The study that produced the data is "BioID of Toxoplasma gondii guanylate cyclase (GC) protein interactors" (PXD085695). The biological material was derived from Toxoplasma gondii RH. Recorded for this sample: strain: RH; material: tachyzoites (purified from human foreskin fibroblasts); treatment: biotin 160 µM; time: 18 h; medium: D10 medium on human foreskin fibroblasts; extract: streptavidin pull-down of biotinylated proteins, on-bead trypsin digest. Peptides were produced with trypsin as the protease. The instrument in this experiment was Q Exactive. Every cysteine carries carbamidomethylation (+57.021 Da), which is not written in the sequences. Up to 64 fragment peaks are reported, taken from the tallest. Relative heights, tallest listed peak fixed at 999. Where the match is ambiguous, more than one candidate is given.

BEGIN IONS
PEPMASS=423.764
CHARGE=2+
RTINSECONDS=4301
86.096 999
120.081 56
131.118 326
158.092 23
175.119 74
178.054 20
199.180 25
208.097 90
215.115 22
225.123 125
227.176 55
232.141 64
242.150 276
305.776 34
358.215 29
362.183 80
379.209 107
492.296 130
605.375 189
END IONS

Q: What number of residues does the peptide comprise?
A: Residue count: 7.

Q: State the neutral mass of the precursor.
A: From (m/z − 1.00728) × 2 we get 845.513 Da.

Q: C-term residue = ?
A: R, arginine.

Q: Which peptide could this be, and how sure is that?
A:
1. LQLLFGR (confidence 99%)

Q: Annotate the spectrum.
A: y1 +R (175.119); y2 +G (232.141); y3 +F (379.209); y4 +L (492.296); y5 +L (605.375); b2 +LQ (242.150); y1-NH3 (158.092); y2-NH3 (215.115); y3-NH3 (362.183); b2-NH3 (225.123); int. LL-CO (199.180); int. LL (227.176); imm L/I (86.096); imm F (120.081)

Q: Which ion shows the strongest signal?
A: What appears at m/z 86.096 is imm L/I, namely the immonium ion of leucine or isoleucine.

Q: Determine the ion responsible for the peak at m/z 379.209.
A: m/z 379.209: y3, the last 3 residues (FGR), charge 1+.

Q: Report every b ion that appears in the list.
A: b2.